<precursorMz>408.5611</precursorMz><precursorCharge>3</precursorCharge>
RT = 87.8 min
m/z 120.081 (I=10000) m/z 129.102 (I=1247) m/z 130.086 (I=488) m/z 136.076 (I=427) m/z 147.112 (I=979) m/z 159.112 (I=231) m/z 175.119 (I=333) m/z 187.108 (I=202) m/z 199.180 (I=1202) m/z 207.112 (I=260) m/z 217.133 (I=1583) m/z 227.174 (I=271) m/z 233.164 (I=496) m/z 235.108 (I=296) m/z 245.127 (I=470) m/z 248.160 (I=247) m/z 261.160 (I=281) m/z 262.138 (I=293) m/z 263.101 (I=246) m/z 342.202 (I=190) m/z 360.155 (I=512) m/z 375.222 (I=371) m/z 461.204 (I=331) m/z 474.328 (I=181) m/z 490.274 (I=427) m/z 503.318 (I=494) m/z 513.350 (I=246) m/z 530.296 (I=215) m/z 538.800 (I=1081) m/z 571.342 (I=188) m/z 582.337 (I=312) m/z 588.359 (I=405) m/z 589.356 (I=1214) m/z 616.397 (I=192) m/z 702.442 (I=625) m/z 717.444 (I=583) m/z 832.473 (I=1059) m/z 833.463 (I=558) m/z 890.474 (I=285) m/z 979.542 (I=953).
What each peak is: [(147.11, "y1"), (262.14, "y2"), (375.22, "y3"), (503.32, "y4"), (616.40, "y5"), (717.44, "y6"), (832.47, "y7"), (979.54, "y8"), (490.27, "y8²⁺"), (538.80, "y9²⁺"), (245.13, "b2"), (129.10, "y1-H2O"), (130.09, "y1-NH3"), (217.13, "a2"), (235.11, "internal FD-CO"), (263.10, "internal FD"), (360.16, "internal PFD"), (461.20, "internal PFDT"), (120.08, "imm(F)")]
Top hit: FPFDTIKLDK [fair]; FPFDTIKIDK [speculative]
The I/L forms fit the peaks equally well.

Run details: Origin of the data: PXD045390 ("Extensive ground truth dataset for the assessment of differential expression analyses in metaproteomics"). The sample was digested using trypsin. The measurements used Orbitrap Exploris 480 as the mass spectrometer and HCD for fragmentation.